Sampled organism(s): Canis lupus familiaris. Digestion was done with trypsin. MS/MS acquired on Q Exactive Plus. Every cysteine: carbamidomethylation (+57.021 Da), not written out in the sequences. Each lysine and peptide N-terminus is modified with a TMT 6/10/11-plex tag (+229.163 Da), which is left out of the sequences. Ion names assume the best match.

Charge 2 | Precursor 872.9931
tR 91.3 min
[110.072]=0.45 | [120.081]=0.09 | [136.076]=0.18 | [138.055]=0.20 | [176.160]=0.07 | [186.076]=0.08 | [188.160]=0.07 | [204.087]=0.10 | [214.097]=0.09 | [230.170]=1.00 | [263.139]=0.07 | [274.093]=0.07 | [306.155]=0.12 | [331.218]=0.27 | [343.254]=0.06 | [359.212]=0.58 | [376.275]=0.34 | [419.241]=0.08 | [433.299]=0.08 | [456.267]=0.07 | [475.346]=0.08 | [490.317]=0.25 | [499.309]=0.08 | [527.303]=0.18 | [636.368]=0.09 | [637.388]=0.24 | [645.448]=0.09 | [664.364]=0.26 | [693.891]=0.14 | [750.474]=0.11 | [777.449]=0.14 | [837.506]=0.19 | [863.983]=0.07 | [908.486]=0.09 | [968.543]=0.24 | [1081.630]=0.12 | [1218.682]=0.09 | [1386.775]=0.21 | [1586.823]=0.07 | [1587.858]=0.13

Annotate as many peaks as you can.
| m/z | ion |
|---|---|
| 110.072 | imm H |
| 120.081 | imm F |
| 230.170 | tag ion |
| 306.155 | internal-PAH |
| 331.218 | a_1 |
| 359.212 | b_1 |
| 376.275 | y_1 |
| 419.241 | internal-PAHL |
| 433.299 | y_2 |
| 456.267 | b_2 |
| 490.317 | y_3 |
| 499.309 | a_3 |
| 527.303 | b_3 |
| 636.368 | y_10-H2O^2 |
| 637.388 | y_4 |
| 664.364 | b_4 |
| 693.891 | y_11^2 |
| 750.474 | y_5 |
| 777.449 | b_5 |
| 837.506 | y_6 |
| 863.983 | precursor-H2O^2 |
| 908.486 | b_6 |
| 968.543 | y_7 |
| 1081.630 | y_8 |
| 1218.682 | y_9 |
| 1386.775 | y_11 |

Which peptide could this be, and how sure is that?
EPAHLMSLFGGK - 0.99

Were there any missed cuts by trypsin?
The peptide contains none.

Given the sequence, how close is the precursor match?
Against the calculated m/z of 872.9947, the error is -1.8 ppm.

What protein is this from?
Gelsolin (GSN, Q3SX14, Bos taurus), residues 480 to 491; the same sequence is also encoded elsewhere (other genes: 1).